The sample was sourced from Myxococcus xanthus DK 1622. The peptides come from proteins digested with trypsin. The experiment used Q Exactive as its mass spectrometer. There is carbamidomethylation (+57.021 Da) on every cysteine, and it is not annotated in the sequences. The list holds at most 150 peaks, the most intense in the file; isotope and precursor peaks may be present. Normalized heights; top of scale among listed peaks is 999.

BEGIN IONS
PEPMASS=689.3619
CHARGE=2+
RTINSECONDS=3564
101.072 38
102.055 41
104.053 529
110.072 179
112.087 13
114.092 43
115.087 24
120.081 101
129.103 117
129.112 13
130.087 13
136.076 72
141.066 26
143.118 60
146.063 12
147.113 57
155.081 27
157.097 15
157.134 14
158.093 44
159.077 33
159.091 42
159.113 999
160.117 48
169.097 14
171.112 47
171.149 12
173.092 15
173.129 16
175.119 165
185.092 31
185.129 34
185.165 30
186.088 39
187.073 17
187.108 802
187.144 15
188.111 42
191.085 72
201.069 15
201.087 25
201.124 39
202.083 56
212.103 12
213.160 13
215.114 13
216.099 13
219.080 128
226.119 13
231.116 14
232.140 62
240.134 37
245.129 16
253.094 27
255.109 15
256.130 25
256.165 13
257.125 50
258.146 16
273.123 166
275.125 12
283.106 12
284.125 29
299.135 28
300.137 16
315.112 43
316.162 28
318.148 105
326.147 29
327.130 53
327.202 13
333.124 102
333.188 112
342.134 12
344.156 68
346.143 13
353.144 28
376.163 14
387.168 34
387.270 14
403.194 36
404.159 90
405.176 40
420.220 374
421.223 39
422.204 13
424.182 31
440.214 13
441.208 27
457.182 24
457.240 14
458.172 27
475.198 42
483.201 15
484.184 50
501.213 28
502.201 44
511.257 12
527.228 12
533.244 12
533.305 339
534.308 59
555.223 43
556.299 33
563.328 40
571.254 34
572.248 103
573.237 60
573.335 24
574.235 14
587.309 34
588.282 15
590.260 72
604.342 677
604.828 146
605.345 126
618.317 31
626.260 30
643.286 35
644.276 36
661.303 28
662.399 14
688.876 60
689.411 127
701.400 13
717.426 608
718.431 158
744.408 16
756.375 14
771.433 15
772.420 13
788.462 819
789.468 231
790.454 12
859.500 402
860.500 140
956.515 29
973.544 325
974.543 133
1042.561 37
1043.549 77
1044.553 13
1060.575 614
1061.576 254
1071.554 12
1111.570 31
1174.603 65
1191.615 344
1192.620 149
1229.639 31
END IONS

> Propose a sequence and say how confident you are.
SVMSNAALALSTGR (prob. 99%)

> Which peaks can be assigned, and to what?
immonium M	104.053
immonium R-17	112.087
immonium R	129.112
int(TG-18)	141.066
int(AL-28)	157.134
y1-17	158.093
int(TG)	159.077
a2	159.113
a2 iso1	160.117
b2-18	169.097
int(LS-28)	173.129
y1	175.119
int(AL)	185.129
int(NA)	186.088
b2	187.108
b2 iso1	188.111
int(MS-28)	191.085
int(MS-18)	201.069
int(LS)	201.124
int(SN)	202.083
y2-17	215.114
int(MS)	219.080
int(VM)	231.116
y2	232.140
int(AAL)	256.165
int(NAA)	257.125
int(MSN-18)	315.112
y3-17	316.162
b3	318.148
int(AALA)	327.202
int(MSN)	333.124
y3	333.188
int(SNAA)	344.156
b4-18	387.168
y4-17	403.194
int(MSNA)	404.159
b4	405.176
y4	420.220
y4 iso1	421.223
b5-18	501.213
b5-17	502.201
y5	533.305
y5 iso1	534.308
b6-18	572.248
b6-17	573.237
b6-17 iso1	574.235
y6-17	587.309
b6	590.260
y6	604.342
y6 iso1	605.345
b7-18	643.286
b7-17	644.276
b7	661.303
y7	717.426
y7 iso1	718.431
b8-18	756.375
y8-17	771.433
y8	788.462
y8 iso1	789.468
y9	859.500
y9 iso1	860.500
y10-17	956.515
y10	973.544
y10 iso1	974.543
y11-18	1042.561
y11-17	1043.549
y11-17 iso1	1044.553
y11	1060.575
y11 iso1	1061.576
y12	1191.615
y12 iso1	1192.620

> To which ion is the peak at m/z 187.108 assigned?
m/z 187.108: b2, the first 2 residues (SV), charge 1+.